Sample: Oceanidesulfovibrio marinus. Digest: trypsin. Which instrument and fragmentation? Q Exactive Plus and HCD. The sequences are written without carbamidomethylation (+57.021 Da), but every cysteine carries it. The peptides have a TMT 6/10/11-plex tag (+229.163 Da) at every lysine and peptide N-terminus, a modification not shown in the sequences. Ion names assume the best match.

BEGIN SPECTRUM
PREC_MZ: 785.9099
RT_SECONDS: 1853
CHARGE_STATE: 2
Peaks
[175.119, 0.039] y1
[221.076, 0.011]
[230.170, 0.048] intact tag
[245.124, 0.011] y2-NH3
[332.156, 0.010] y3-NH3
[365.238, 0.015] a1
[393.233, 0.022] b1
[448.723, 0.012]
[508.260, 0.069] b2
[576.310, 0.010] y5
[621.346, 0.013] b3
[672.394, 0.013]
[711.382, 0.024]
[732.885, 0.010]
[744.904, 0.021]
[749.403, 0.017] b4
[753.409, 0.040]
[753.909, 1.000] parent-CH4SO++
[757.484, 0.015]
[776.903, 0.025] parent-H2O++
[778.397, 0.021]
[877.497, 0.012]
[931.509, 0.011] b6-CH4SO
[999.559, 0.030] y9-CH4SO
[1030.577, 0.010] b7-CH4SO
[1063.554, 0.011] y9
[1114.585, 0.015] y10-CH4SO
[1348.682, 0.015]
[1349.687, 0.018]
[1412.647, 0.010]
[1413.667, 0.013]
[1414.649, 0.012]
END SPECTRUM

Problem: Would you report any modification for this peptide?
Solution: Yes; oxidation on M5.

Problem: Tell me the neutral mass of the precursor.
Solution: The calculation (m/z − 1.00728) × 2 returns 1569.805 Da.

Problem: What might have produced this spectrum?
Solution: YDLQM[Oxidation]VVQSSR
ID confidence: 99%
Other candidates: n/a

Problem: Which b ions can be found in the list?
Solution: b1, b2, b3 and b4.

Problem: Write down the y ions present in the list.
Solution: y1, y5 and y9.